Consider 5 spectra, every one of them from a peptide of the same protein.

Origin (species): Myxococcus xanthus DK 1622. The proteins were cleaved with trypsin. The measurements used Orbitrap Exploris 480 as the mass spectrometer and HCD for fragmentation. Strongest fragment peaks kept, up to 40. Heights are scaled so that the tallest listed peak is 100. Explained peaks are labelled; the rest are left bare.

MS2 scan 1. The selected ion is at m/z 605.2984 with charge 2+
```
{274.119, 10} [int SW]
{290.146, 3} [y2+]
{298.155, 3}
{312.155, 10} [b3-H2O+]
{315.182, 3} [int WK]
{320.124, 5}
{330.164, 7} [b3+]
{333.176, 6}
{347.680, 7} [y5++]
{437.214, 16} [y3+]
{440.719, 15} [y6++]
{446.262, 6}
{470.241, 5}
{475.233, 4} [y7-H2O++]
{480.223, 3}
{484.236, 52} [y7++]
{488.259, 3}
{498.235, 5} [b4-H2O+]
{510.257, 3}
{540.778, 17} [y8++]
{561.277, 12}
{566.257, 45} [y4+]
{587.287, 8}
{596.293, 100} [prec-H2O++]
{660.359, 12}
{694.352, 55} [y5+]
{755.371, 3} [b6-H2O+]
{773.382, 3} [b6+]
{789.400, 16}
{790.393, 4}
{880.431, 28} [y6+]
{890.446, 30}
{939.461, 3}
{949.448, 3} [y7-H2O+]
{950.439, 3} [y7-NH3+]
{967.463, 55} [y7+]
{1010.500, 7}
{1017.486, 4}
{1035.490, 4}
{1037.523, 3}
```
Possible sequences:
- ELSWKEFDR 0.99

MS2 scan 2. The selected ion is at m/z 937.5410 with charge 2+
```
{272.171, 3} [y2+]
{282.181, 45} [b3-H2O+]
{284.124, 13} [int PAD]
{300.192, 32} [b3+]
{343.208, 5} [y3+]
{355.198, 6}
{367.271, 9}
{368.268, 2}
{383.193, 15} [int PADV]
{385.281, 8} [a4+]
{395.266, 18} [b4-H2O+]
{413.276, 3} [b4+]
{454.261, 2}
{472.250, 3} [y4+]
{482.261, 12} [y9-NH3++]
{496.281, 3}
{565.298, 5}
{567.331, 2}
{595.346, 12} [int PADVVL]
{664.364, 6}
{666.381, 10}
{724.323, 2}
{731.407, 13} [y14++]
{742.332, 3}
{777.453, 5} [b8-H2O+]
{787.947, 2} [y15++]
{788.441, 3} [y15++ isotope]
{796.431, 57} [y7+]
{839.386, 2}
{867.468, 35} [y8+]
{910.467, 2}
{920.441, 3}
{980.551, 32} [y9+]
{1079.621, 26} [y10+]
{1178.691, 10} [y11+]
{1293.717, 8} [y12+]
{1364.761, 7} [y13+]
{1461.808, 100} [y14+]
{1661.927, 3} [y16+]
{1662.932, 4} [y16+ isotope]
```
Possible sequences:
- LVSIPADVVLAPQVEAPR 0.99

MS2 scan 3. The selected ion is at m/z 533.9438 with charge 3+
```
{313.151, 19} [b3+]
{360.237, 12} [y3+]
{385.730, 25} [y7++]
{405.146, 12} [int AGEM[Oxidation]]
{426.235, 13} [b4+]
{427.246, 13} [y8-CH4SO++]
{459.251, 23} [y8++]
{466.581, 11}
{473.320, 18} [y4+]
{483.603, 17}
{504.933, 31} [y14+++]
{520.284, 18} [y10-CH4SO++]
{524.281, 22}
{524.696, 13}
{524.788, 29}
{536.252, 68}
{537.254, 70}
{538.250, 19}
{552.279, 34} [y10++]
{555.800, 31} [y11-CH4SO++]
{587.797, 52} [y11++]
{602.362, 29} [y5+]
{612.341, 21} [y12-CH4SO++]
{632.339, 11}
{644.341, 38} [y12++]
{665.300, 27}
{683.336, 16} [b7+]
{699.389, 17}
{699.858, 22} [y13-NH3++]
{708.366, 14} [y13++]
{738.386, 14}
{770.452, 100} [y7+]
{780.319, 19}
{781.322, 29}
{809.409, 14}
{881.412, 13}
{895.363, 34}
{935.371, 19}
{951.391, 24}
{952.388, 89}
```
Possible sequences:
- SPQLAGEM[Oxidation]PAELKGR 0.99

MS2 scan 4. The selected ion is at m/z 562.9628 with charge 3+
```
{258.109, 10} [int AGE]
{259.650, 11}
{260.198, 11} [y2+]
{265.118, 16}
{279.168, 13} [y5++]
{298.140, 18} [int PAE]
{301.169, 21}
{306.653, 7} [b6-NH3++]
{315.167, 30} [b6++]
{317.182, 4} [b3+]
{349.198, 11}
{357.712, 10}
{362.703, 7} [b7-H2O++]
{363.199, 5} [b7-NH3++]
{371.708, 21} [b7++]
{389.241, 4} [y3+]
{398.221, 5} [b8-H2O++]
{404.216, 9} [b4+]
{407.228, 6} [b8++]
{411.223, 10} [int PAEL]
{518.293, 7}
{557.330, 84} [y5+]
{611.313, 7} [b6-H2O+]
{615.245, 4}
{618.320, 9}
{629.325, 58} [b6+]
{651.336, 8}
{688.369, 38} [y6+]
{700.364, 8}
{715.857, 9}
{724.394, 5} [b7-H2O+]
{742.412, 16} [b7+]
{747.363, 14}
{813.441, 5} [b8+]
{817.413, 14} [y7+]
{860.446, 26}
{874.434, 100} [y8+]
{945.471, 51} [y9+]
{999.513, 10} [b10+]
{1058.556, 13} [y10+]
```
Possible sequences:
- TSKSPQLAGEMPAELK 0.99

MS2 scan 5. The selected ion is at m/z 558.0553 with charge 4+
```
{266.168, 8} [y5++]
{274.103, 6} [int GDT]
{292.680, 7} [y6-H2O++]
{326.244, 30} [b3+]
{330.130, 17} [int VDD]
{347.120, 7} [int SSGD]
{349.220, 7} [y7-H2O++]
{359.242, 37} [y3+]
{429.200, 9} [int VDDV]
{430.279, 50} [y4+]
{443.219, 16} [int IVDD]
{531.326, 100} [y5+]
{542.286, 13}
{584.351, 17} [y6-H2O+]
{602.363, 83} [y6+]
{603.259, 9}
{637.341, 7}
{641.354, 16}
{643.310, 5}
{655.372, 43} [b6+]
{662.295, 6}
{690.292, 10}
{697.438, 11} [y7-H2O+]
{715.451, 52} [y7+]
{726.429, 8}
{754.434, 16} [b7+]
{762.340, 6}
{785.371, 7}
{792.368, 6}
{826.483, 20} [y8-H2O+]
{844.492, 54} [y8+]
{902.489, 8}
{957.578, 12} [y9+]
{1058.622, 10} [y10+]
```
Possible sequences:
- VLIVDDVASSGDTLELATALAR 0.99

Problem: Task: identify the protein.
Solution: Phosphoribosyl transferase domain protein (MXAN_1075, Q1DDD8).

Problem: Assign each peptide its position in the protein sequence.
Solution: LVSIPADVVLAPQVEAPR (48-65), ELSWKEFDR (84-92), TSKSPQLAGEMPAELK (151-166), SPQLAGEMPAELKGR (154-168), VLIVDDVASSGDTLELATALAR (170-191).

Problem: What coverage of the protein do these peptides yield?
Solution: 67 of the 247 residues, or 27%.